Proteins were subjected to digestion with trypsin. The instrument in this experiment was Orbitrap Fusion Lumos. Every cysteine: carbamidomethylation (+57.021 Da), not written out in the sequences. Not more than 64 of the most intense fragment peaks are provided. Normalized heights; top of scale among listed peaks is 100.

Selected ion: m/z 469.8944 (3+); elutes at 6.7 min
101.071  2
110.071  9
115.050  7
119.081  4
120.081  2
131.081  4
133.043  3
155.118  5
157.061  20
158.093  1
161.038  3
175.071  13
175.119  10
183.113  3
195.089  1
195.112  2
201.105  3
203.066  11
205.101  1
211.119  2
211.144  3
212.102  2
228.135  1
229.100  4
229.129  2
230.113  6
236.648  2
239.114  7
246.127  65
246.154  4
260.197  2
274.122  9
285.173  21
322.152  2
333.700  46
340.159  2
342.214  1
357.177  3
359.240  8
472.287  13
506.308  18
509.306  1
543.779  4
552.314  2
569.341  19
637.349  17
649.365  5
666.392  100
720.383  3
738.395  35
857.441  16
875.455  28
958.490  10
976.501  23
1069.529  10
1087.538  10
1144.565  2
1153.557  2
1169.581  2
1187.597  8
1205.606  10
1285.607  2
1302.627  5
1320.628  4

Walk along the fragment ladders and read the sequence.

Converting the precursor at m/z 469.8944 (3+) to neutral mass gives 1406.661 Da.

y series (read from the C-terminus; start 19.018, water plus a proton):
y1 175.119: +156.101 = R
y2 246.154: +71.035 = A
y3 359.240: +113.086 = L/I
y4 506.308: +147.068 = F
y5 637.349: +131.041 = M
y6 738.395: +101.046 = T
y7 875.455: +137.060 = H
y8 976.501: +101.046 = T
y10 1205.606: +229.105 = a gap that may be Q + T (this step gives no order)
y11 1320.628: +115.022 = D
From the last y ion up to MH+: 87.04 = S

Sequence with mass gaps: SD(229.105 Da)THTMFLAR. Read L as L or I.

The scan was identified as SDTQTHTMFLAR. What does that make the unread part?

229.105 = TQ (calculated 229.106)
Calculated mass 1406.661 Da; observed 1406.661 Da.

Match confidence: 99%
Identified fragments: {"Imm-Q": 101.071, "Imm-H": 110.071, "Imm-F": 120.081, "y1-NH3": 158.093, "a2": 175.071, "y1": 175.119, "b2": 203.066, "y2-NH3": 229.129, "y2": 246.154, "int. THT-H2O": 322.152, "int. THT": 340.159, "y3-NH3": 342.214, "y3": 359.240, "y4": 506.308, "y9-H2O++": 543.779, "y5": 637.349, "y6-H2O": 720.383, "y6": 738.395, "y7-H2O": 857.441, "y7": 875.455, "y8-H2O": 958.490, "y8": 976.501, "y9-NH3": 1087.538, "y10-H2O": 1187.597, "y10": 1205.606, "y11-H2O": 1302.627, "y11": 1320.628}